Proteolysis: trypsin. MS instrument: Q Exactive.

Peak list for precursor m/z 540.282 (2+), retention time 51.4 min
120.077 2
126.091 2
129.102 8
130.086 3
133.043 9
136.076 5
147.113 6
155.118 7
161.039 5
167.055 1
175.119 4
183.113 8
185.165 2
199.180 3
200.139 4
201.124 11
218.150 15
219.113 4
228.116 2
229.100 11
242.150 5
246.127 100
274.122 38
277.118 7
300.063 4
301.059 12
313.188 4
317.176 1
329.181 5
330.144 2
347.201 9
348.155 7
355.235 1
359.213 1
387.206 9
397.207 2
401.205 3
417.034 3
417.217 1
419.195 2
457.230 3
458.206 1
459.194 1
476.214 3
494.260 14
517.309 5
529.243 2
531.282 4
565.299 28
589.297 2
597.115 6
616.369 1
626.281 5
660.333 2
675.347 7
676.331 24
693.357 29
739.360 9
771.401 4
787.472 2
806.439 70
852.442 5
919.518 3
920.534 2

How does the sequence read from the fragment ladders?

Precursor m/z 540.282, charge 2+, neutral mass 1078.549 Da.

y series, C-terminal end first, starting from the mass of water plus a proton (19.018):
y1 147.113: +128.095 = K
y2 218.150: +71.037 = A
y4 494.260: +276.110 = possibly E + F (order not shown)
y5 565.299: +71.039 = A
y6 693.357: +128.058 = Q
y7 806.439: +113.082 = L/I
y8 919.518: +113.079 = L/I
Difference between MH+ and the last y ion: 160.04 = C(+57.02)

Series: b; read from: N-terminus; start: a proton (1.007):
b2 274.122: +273.115 = possibly C(+57.02) + L/I, or S + W (order not shown)
b3 387.206: +113.084 = L/I

What the steps support is C(+57.02)LLQA[gap 276.110]AK; they leave the rest open. L is written for L/I.

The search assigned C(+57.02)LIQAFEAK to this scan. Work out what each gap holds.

FE accounts for the 276.110 gap (calc. 276.111).
The whole peptide comes to 1078.548 Da, against 1078.549 measured.

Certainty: 99%
Matched peaks:
129.10 → y1-H2O+
130.09 → y1-NH3+
133.04 → a1+
147.11 → y1+
200.14 → y2-H2O+
201.12 → y2-NH3+
218.15 → y2+
219.11 → internal AF
242.15 → internal IQ
246.13 → a2+
274.12 → b2+
277.12 → internal FE
313.19 → internal IQA
329.18 → y3-H2O+
330.14 → internal AFE-H2O
348.16 → internal AFE
355.24 → internal LIQ
359.21 → a3+
387.21 → b3+
419.20 → internal AFEA
476.21 → internal QAFE
494.26 → y4+
565.30 → y5+
675.35 → y6-H2O+
676.33 → y6-NH3+
693.36 → y6+
806.44 → y7+
919.52 → y8+